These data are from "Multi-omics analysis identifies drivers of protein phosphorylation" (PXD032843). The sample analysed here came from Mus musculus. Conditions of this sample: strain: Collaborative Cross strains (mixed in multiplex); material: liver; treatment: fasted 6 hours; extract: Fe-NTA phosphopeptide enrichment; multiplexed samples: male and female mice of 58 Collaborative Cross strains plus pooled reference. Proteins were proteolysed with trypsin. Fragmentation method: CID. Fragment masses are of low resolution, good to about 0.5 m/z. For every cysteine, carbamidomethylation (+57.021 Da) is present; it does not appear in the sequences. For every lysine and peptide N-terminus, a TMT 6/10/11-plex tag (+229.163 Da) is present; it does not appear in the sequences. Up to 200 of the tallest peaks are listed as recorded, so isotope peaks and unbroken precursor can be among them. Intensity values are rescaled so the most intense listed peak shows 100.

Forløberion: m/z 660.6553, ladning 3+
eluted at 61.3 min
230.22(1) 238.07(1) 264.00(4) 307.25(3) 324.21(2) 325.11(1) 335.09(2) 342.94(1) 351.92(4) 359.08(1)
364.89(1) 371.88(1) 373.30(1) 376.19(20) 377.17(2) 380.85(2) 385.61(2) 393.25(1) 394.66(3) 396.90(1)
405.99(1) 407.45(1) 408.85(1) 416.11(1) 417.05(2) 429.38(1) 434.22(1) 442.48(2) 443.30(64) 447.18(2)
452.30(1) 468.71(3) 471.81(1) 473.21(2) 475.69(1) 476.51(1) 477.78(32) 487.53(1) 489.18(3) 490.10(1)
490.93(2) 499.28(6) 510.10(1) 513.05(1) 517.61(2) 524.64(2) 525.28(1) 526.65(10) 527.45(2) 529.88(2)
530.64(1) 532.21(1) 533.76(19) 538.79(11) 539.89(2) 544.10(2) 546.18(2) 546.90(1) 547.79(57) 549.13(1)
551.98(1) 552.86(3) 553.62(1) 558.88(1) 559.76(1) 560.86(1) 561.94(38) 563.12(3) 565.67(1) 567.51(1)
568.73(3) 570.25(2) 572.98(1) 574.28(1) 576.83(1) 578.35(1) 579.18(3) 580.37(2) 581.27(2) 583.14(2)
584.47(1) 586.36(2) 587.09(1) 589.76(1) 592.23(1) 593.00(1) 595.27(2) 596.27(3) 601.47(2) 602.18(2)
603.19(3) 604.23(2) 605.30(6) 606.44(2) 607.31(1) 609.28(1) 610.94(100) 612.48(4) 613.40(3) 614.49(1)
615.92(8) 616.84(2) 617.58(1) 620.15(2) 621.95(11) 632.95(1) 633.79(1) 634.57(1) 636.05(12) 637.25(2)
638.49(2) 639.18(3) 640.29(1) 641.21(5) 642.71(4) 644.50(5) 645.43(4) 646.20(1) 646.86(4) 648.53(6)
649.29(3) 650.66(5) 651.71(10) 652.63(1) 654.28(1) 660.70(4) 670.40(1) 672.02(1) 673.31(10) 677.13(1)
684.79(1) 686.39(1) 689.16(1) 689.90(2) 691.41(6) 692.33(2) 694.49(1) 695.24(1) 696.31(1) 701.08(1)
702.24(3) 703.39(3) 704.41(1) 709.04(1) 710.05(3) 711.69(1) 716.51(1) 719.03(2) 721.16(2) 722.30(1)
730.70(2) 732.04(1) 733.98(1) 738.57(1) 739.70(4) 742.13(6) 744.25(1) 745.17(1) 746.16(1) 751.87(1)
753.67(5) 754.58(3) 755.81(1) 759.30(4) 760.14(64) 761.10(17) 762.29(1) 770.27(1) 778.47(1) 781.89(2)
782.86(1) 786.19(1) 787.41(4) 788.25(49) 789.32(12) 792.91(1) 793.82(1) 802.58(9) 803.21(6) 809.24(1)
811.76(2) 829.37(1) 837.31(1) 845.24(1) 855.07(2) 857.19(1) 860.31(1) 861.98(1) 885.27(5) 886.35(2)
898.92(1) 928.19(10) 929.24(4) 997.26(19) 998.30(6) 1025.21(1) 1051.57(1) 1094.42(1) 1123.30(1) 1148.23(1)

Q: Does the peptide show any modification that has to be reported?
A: Modified: yes (phosphorylation on S8).

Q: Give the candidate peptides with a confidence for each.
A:
1. EGQESPAS[+79.9663]PPEWK | confident, 99%

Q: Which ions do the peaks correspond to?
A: y1 376.19 | y1 iso1 377.17 | y5++ 443.30 | y6-H3PO4++ 477.78 | y6++ 526.65 | b9-H3PO4++ or b8++ 547.79 | y2 or y7++ 561.94 | y9-H3PO4++ 605.30 | y8++ 610.94 | b10-H2O++ 636.05 | b4 or y3-H2O 673.31 | b5 760.14 | b5 iso1 761.10 | y4 788.25 | y4 iso1 789.32 | b12++ or y12-H2O++ 802.58 | y5 885.27 | y5 iso1 886.35 | b7 928.19 | b7 iso1 929.24 | b8-H3PO4 997.26 | b8-H3PO4 iso1 998.30

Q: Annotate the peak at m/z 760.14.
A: The ion b5 accounts for m/z 760.14: the first 5 residues (EGQES), charge 1+.

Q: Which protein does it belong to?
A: Dimethylglycine dehydrogenase, mitochondrial (Dmgdh, Q9DBT9), residues 28 to 40.

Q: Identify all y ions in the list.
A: y1, y4, y5, y6 and y8.